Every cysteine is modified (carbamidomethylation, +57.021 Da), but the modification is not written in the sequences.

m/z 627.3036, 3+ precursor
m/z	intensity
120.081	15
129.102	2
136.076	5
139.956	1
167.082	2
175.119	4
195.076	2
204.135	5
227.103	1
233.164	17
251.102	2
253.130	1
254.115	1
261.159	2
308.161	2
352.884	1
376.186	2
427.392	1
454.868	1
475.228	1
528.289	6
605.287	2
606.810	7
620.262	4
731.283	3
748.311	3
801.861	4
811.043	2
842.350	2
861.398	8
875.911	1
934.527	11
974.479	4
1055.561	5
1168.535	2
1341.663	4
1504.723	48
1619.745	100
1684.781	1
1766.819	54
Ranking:
  LFDYEYDRTNQFLR (0.99)
Modifications: none
Mass error: -0.6 ppm
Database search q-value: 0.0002
Precursor neutral mass: 1878.889 Da
Order not shown by the fragments: Y6-D7, R8-L13
Peak labels: 120.081 (Imm-F), 136.076 (Imm-Y), 175.119 (y1), 233.164 (a2), 261.159 (b2), 376.186 (b3), 606.810 (y9^2), 801.861 (y12-17^2), 934.527 (y7), 1341.663 (y10), 1504.723 (y11), 1619.745 (y12), 1766.819 (y13)

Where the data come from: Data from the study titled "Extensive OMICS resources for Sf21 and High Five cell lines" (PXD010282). The study's record names Spodoptera frugiperda and Trichoplusia ni. The sample: strain: High Five; material: cells; extract: tryptic peptides, high pH reversed-phase prefractionated; method: MaxQuant Andromeda peak list, HCD FTMS. For digestion, trypsin was used. The peak lists were processed by MaxQuant, which moves fragments of known charge to their 1+ m/z.